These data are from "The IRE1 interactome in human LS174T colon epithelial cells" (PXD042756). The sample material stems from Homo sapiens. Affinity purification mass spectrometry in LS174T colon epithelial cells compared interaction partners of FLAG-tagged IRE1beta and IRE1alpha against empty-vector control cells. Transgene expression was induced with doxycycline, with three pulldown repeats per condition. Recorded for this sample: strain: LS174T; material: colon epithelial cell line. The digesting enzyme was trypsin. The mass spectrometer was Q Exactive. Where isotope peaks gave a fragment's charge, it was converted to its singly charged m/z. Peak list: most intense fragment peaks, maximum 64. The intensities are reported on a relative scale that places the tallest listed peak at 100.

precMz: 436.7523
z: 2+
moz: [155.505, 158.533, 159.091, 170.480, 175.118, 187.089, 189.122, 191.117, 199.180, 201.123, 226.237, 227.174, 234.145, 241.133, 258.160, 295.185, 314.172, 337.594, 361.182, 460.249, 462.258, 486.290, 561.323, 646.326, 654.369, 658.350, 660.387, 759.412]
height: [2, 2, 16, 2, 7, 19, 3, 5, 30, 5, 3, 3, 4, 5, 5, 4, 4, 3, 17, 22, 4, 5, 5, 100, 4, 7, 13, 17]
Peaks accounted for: 175.118: y1 +R | 361.182: y3 +GE | 460.249: y4 +V | 646.326: y5 +W | 759.412: y6 +L | 227.174: b2 +IL | 199.180: a2 | 159.091: W immonium
First choice: ILWVGER (confidence 0.99)
Molecular formula: C41H65N11O10 | Calculated mass: 871.4916 Da | Mass error: -1.8 ppm | Explained intensity: 67% | Protein's organism: Homo sapiens | Observed mass: 871.490 Da | Specificity: one end was not made by the enzyme | Order not fixed by the main ion series: G5-E6